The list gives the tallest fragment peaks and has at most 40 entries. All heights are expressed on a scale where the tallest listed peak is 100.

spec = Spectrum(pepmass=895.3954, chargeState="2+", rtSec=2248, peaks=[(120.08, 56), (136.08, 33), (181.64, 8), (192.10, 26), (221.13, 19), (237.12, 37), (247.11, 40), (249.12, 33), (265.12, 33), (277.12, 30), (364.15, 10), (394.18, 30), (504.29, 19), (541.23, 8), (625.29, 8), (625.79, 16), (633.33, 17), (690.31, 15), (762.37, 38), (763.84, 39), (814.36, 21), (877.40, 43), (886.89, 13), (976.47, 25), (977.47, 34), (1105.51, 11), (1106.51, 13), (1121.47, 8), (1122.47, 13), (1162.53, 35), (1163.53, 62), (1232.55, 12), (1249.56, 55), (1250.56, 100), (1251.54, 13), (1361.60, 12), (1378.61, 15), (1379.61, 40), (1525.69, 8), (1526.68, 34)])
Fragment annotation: imm(F) 120.08; imm(Y) 136.08; int(TF-CO) 221.13; a_2 237.12; b_2-H2O 247.11; int(TF) 249.12; b_2 265.12; int(FE) 277.12; int(FES) 364.15; b_3-H2O 394.18; y_4 504.29; b_4 541.23; y_11^2 625.29; y_5 633.33; y_6 762.37; y_7 877.40; y_8 976.47; y_9 1105.51; y_9 M+1 1106.51; y_10 1162.53; y_11 1249.56; y_12 1378.61
Proposed peptides:
* YTFESGEVDEESNRK [almost certain]
Modified residues: none | Matched intensity: 56% | Bond coverage: 10 of 14 | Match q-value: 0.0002 | Precursor neutral mass: 1788.776 Da | Order not fixed by the main ion series: Y1-T2, S12-K15

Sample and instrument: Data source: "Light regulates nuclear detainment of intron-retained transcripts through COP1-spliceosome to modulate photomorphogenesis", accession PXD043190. The biological material was derived from Arabidopsis thaliana. Sample conditions: genotype: DCS3 overexpression (HA tag); treatment: immunoprecipitation bait DCS3 (HA tag). The sample was digested using trypsin. Tandem mass spectra were obtained on Orbitrap Fusion by means of HCD fragmentation.